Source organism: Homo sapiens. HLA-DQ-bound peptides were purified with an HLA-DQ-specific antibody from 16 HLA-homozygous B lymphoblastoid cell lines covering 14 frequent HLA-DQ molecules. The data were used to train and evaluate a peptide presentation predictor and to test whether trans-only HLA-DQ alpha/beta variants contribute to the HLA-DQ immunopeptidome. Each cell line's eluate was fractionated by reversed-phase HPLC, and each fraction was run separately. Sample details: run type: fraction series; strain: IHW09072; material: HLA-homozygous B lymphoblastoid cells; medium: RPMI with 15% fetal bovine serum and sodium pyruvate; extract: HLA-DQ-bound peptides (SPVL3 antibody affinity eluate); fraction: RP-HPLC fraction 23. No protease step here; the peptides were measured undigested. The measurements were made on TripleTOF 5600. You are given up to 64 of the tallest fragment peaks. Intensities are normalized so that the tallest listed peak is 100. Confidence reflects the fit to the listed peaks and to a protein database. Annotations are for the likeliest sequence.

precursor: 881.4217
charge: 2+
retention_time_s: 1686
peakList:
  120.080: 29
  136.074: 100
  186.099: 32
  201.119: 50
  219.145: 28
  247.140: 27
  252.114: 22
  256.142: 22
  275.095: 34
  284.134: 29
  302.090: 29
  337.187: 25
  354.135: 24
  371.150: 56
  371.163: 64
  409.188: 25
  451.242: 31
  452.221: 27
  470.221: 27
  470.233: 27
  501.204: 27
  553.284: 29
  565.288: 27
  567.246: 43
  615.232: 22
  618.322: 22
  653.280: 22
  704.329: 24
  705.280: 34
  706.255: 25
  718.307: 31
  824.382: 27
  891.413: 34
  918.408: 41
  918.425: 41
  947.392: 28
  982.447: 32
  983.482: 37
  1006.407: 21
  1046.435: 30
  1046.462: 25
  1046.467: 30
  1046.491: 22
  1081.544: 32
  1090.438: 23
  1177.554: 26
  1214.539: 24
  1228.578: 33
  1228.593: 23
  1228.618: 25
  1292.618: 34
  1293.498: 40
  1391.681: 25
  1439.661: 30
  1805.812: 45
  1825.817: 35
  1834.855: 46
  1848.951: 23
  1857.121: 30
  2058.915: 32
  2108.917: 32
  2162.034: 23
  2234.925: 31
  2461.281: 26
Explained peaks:
918.425: y7
1046.491: y8 +Q
1292.618: y10 +FV
1391.681: y11 +V
371.150: b4
470.221: b5 +V
1177.554: b10
1228.618: y10-CH4SO
452.221: b5-H2O
120.080: imm. F
Candidate peptides:
#1 SPADVFVQWM(ox)QRGQP [probable, 90%]
Theoretical neutral mass: 1760.8304 Da | Error: -0.9 ppm | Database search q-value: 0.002